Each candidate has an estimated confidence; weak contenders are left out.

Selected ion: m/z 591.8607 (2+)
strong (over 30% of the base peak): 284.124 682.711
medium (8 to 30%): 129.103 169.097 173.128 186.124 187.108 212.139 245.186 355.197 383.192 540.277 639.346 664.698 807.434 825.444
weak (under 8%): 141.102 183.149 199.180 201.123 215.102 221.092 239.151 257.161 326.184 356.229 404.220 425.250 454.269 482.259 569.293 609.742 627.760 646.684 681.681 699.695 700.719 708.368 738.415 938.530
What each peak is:
ion	m/z
y2+ +LL	245.186
b3+ +AGK	257.161
b5+ +PA	425.250
b6+ +D	540.277
b7+ +V	639.346
b8+ +V	738.415
b9+ +S	825.444
b10+ +L	938.530
b3-H2O+	239.151
b9-H2O+	807.434
b9-H2O++	404.220
internal PAD	284.124
internal PADV	383.192
internal PADVV	482.259
internal PADVVS	569.293
Best candidate: AGKPADVVSLLL
Estimated confidence: 0.99
Modified residues: none | Molecular formula: C54H95N13O16 | Theoretical neutral mass: 1181.7020 Da | Error: +4.1 ppm | Share of listed intensity explained: 52% | Bond coverage: 7 of 11 | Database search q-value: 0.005 | Measured neutral mass: 1181.707 Da | Specificity: one end was not made by the enzyme

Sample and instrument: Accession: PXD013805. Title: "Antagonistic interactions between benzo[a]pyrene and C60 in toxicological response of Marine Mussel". In terms of species, the sample is from Mytilus galloprovincialis. The sample: material: digestive gland. The protein sample was treated with trypsin for digestion. Note that the instrument was LTQ Orbitrap Velos.